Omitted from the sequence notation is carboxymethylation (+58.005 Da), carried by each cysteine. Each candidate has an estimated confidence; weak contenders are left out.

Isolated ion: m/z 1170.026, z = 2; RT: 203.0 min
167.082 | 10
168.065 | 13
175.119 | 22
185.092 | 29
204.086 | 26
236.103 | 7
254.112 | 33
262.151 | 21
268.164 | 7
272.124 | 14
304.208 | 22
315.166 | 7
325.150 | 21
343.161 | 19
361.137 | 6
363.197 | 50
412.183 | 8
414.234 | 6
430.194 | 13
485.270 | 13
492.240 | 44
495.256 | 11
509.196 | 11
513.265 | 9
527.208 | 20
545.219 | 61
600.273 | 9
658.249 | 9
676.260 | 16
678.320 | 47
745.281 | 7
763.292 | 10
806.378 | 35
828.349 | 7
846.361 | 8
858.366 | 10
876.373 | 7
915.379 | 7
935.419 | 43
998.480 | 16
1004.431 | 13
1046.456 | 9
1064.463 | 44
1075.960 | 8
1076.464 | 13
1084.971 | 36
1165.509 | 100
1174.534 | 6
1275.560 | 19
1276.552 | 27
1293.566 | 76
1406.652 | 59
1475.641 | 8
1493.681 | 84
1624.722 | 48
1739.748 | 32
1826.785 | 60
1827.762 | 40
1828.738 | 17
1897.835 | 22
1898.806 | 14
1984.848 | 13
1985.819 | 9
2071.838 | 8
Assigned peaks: y1+ +R (175.119), y2+ +S (262.151), y3+ +T (363.197), y4+ +E (492.240), y5+ +W (678.320), y6+ +Q (806.378), y7+ +E (935.419), y8+ +E (1064.463), y9+ +T (1165.509), y10+ +Q (1293.566), y11+ +L (1406.652), y12+ +S (1493.681), y13+ +M (1624.722), y14+ +D (1739.748), y15+ +S (1826.785), y17+ +SA (1984.848), y19++ +PS (1084.971), b3+ +GLP (268.164), b6+ +SSA (513.265), b9+ +SDM (846.361), b12+ +SLQ (1174.534), y8-H2O+ (1046.456), y10-H2O+ (1275.560), y10-NH3+ (1276.552), y19-H2O++ (1075.960), y19-NH3++ (1076.464), b6-H2O+ (495.256), b9-H2O+ (828.349), b10-H2O+ (915.379), a6+ (485.270), internal-PS-H2O (167.082), internal-PS (185.092), internal-PSS-H2O (254.112), internal-PSS (272.124), internal-PSSA (343.161), internal-SASD (361.137), internal-PSSAS (430.194), internal-PSSASD (545.219)
Proposed sequence: GLPSSASDMSLQTEEQWETSR
P(correct): 99%
Other contenders: none
Mods: none | Elemental formula: C96H151N27O39S | Monoisotopic mass: 2338.0383 Da | Matched intensity: 76% | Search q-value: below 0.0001 | Protein match: Bassoon presynaptic cytomatrix protein (BSN, F6T4B8) | Taxon: Callithrix jacchus | Precursor neutral mass: 2338.037 Da

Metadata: Species in the dataset: Callithrix jacchus and Mus musculus. Sample conditions: health: normal; time: adult; extract: postsynaptic density fraction. The proteins were cleaved with trypsin. The spectra come from Q Exactive HF-X, and fragmentation was by HCD.